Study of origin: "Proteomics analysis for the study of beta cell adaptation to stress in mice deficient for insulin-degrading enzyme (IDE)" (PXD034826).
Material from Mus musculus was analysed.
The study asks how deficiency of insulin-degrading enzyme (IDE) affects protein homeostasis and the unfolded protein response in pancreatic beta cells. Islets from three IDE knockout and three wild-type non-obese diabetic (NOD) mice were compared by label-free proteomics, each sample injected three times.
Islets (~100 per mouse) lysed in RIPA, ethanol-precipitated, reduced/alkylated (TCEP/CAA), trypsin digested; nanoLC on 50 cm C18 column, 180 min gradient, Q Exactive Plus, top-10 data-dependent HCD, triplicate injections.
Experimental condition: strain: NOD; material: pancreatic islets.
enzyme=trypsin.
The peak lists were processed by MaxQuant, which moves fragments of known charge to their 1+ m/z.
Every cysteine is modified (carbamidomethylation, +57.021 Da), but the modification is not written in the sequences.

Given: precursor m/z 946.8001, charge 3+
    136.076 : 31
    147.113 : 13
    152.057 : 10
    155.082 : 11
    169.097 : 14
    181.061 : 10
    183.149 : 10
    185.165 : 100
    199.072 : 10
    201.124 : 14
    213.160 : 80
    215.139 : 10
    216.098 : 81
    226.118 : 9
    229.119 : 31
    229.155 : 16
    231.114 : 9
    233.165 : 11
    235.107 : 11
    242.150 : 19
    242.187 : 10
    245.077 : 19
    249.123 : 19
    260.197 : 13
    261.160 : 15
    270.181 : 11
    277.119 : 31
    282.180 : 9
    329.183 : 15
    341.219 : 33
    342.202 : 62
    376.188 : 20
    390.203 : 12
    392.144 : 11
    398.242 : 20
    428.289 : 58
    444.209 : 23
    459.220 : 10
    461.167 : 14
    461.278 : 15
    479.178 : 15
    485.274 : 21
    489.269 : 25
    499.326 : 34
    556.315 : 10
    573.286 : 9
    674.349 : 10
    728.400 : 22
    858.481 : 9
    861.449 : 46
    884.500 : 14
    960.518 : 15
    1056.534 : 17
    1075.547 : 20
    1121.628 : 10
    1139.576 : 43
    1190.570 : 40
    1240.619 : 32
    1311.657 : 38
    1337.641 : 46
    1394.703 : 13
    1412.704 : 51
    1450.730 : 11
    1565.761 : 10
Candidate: unassigned
Measured neutral mass: 2837.378 Da